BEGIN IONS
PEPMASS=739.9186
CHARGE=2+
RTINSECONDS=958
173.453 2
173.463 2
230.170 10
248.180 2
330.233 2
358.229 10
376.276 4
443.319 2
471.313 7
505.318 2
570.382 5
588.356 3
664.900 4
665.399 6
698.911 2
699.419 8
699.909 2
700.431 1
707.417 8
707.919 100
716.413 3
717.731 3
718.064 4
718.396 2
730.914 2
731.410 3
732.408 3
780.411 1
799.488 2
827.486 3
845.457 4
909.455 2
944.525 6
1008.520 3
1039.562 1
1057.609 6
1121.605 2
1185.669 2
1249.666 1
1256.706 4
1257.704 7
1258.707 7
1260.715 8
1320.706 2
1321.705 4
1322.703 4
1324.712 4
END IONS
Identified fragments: 376.276 -> y1 +K(+229.16), 505.318 -> y2 +E, 780.411 -> y4 +QM(+15.99), 909.455 -> y5 +E, 1008.520 -> y6 +V, 1121.605 -> y7 +I, 358.229 -> b1 +(+229.16)-Q, 471.313 -> b2 +I, 570.382 -> b3 +V, 699.419 -> b4 +E, 827.486 -> b5 +Q, 588.356 -> y3-CH4SO, 716.413 -> y4-CH4SO, 845.457 -> y5-CH4SO, 944.525 -> y6-CH4SO, 1057.609 -> y7-CH4SO, 1039.562 -> b7-CH4SO, 330.233 -> a1, 443.319 -> a2, 799.488 -> a5, 707.919 -> parent-CH4SO++, 730.914 -> parent-H2O++, 731.410 -> parent-NH3++, 230.170 -> whole tag
Suggested sequence: (+229.16)-QIVEQM(+15.99)EK(+229.16)
Confidence: 99%
PTMs: a TMT 6/10/11-plex tag on the N-terminus, oxidation on M6 and a TMT 6/10/11-plex tag on K8
Calculated mass: 1477.8216 Da
Precursor error: +0.7 ppm
Cleavages seen: 7 of 7
Species: Homo sapiens

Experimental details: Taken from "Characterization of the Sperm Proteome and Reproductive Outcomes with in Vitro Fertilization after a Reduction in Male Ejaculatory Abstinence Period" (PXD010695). In terms of species, the sample is from Homo sapiens. The study asks why semen from a short ejaculatory abstinence gives better sperm quality and IVF outcomes. Normal men gave a semen sample after 3–7 days of abstinence and a second one after 1–3 hours, and sperm proteomes and protein lysine modifications were compared between the two abstinence periods. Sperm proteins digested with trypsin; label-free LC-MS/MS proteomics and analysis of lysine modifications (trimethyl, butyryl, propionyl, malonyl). Conditions of this sample: material: sperm from semen; clinical group: normal. Peptides were generated by digestion with trypsin. Instrument: Orbitrap Fusion (fragmentation by HCD).